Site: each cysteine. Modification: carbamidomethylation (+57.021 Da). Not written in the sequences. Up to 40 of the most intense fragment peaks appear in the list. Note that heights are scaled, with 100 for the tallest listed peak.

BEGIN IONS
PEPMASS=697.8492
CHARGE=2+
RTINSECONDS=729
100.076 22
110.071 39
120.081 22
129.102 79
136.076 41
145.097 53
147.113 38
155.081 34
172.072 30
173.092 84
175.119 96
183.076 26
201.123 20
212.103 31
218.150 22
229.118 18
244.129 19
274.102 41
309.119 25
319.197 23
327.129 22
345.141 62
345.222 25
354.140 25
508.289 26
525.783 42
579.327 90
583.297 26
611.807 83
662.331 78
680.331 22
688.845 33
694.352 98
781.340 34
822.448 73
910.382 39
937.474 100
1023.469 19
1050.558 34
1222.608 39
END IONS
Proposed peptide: ATGDLDKDAYAVR
Reliability: confident
Modifications: none
Chemical formula: C59H95N17O22
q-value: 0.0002
Protein's organism: Saccharomyces cerevisiae
Observed mass: 1393.684 Da
Specificity: one end was not made by the enzyme
Residues whose order the peaks leave open: A11-V12
Matched peaks: 136.076 [imm Y], 145.097 [a2], 155.081 [b2-H2O], 173.092 [b2], 175.119 [y1], 201.123 [int. DL-CO], 212.103 [b3-H2O], 229.118 [int. DL], 244.129 [int. DK], 274.102 [int. TGD], 327.129 [b4-H2O], 345.141 [b4], 345.222 [y3], 508.289 [y4], 525.783 [y9^2+], 579.327 [y5], 583.297 [y10^2+], 611.807 [y11^2+], 662.331 [y12^2+], 688.845 [p-H2O^2+], 694.352 [y6], 822.448 [y7], 937.474 [y8], 1050.558 [y9], 1222.608 [y11]

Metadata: Organism(s): Saccharomyces cerevisiae. Experimental condition: material: affinity-purified protein complexes from cell lysate; medium: YPD rich medium; time: grown to OD600 1.0; extract: anti-FLAG or IgG bead affinity purification, on-bead trypsin digest. Protease for the digest: trypsin. The instrument was Q Exactive HF, and the fragmentation method was HCD.